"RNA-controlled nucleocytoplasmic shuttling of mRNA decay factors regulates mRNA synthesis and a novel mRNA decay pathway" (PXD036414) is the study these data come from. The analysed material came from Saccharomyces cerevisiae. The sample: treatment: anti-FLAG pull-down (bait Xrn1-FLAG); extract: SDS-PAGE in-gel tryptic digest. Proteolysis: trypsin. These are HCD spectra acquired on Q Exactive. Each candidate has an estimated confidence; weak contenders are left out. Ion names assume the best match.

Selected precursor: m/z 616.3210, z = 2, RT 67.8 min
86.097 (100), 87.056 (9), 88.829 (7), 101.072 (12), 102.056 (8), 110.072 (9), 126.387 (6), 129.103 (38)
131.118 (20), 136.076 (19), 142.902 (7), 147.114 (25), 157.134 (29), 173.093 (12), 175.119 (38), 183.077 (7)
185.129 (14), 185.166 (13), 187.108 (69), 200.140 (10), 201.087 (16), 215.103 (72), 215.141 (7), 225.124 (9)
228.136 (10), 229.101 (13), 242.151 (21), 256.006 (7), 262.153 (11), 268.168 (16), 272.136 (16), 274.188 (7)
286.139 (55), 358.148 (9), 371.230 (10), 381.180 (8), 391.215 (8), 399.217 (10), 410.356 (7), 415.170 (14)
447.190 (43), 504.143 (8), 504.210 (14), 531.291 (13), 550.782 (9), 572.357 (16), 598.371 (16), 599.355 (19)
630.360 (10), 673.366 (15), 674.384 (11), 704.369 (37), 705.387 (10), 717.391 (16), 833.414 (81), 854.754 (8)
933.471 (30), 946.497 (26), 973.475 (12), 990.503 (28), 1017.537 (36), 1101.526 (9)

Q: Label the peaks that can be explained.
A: L/I immonium at 86.097 | N immonium at 87.056 | E immonium at 102.056 | AI-CO internal at 157.134 | y1 at 175.119 | AI internal at 185.129 | a2 at 187.108 | b2 at 215.103 | TL internal at 215.141 | y2 at 262.153 | b3 at 286.139 | y6 at 704.369 | y7 at 833.414 | y8 at 946.497 | y9 at 1017.537

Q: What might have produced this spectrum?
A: DVAIENNTLSR [99%]